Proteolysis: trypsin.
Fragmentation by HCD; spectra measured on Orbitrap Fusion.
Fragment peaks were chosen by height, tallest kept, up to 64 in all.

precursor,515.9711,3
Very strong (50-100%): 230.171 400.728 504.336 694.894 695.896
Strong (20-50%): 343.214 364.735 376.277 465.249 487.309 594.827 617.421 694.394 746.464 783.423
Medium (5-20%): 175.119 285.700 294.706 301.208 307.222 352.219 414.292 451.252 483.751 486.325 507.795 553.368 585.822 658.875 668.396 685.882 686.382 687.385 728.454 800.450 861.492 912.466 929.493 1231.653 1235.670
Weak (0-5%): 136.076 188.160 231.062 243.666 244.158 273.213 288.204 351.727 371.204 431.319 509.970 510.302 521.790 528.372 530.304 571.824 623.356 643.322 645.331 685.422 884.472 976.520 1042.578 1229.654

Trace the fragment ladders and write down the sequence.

The precursor has m/z 515.9711 and charge 3+, which gives a neutral mass of 1544.891 Da.

From the C-terminus, the y series, with water plus one proton (19.018) as its origin:
y1 376.277: +357.259 = K(+229.16)
y2 504.336: +128.059 = Q
y3 617.421: +113.085 = L/I
y4 746.464: +129.043 = E
y5 861.492: +115.028 = D
y6 976.520: +115.028 = D
From the end of the y ladder to the whole peptide (MH+): 569.38 = an unresolved gap

The b ladder begins at 1.007 (a proton) and is read from the N-terminus:
b1 301.208: +300.201 = A with the terminal +229.16
b2 414.292: +113.084 = L/I
b4 685.422: +271.130 = a gap, perhaps D + R
b5 800.450: +115.028 = D
b6 929.493: +129.043 = E
b7 1042.578: +113.085 = L/I
Subtract the last b ion from the whole peptide (MH+, less water): 485.31 = a gap, perhaps K(+229.16) + Q

Across the two ladders, b 414.292 to the complement of y 976.520: 156.09 = R

The assignment is (tmt)-ALRDDEIQK(tmt), and calculation gives its mass as 1544.893 Da. The steps do not tell L from I, so the letters chosen there are not shown by the ladders.

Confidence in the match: near certain, 99%
Interpreted peaks:
- 230.171: whole tag
- 231.062: int DD
- 244.158: y(2)-NH3(2+)
- 273.213: a(1)
- 285.700: b(3)(2+)
- 301.208: b(1)
- 343.214: b(4)(2+)
- 376.277: y(1)
- 400.728: b(5)(2+)
- 414.292: b(2)
- 465.249: b(6)(2+)
- 486.325: y(2)-H2O
- 487.309: y(2)-NH3
- 504.336: y(2)
- 509.970: precursor-H2O(3+)
- 510.302: precursor-NH3(3+)
- 521.790: b(7)(2+)
- 553.368: b(3)-NH3
- 585.822: b(8)(2+)
- 617.421: y(3)
- 623.356: y(8)(2+)
- 668.396: b(4)-NH3
- 685.422: b(4)
- 728.454: y(4)-H2O
- 746.464: y(4)
- 783.423: b(5)-NH3
- 800.450: b(5)
- 861.492: y(5)
- 912.466: b(6)-NH3
- 929.493: b(6)
- 976.520: y(6)
- 1042.578: b(7)